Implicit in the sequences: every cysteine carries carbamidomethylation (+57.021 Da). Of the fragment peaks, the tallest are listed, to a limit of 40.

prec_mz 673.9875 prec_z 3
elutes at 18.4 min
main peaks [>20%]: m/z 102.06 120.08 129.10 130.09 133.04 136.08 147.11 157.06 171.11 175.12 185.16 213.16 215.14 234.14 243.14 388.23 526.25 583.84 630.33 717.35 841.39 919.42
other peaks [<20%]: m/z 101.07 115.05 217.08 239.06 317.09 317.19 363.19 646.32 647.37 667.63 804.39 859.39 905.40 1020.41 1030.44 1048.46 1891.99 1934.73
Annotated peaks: 175.12 = y1, 317.19 = y3, 388.23 = y4, 630.33 = y6, 717.35 = y7, 804.39 = y8, 919.42 = y9, 1048.46 = y10, 171.11 = b1, 859.39 = b7, 1030.44 = y10-H2O, 841.39 = b7-H2O, 101.07 = Imm-Q, 102.06 = Imm-E
Shortlist:
- (+42.01)-KIEESETIEDSSNQAAAR | confident
Modifications: acetylation on the N-terminus
Theoretical neutral mass: 2018.9393 Da
From protein: Oxidation resistance protein 1 (OXR1, Q8N573)
Location: 633-650
Order not shown by the fragments: I2-T7, N13-Q14

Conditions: Material from Homo sapiens was analysed. Protease used: trypsin. Fragmentation method: HCD.